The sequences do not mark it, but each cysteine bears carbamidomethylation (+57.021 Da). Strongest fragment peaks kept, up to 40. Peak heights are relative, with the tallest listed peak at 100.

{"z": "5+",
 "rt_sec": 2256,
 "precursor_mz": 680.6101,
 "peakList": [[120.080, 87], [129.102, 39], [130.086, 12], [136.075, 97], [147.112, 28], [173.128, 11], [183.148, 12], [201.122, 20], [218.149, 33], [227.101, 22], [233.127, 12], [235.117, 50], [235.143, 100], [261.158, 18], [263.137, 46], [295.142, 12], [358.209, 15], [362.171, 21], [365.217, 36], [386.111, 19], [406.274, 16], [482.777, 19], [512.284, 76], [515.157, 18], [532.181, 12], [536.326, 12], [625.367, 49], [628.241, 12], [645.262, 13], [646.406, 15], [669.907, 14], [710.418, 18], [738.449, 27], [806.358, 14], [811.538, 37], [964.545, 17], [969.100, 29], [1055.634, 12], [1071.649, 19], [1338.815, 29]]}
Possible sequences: {"YVLSPYKLNLVATPLFLKPGIPYPIKVQVK": "possible"}
Observed mass: 3398.014 Da
Marked peaks: 147.112 = y1 | 811.538 = y7 | 406.274 = y7^2+ | 1071.649 = y9 | 536.326 = y9^2+ | 1338.815 = y12 | 669.907 = y12^2+ | 969.100 = y17^2+ | 646.406 = y17^3+ | 263.137 = b2 | 964.545 = b8 | 482.777 = b8^2+ | 129.102 = y1-H2O | 130.086 = y1-NH3 | 358.209 = b3-H2O | 235.143 = a2 | 173.128 = int. LS-CO | 201.122 = int. LS | 261.158 = int. LF | 365.217 = int. PGIP | 120.080 = imm(F) | 136.075 = imm(Y)

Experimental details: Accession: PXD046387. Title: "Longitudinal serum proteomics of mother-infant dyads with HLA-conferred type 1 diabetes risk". In terms of species, the sample is from Homo sapiens. Sample conditions: material: serum; clinical group: HLA-conferred type 1 diabetes risk; time: time of delivery. The enzyme used for digestion was trypsin. Tandem mass spectra were obtained on Q Exactive HF by means of HCD fragmentation.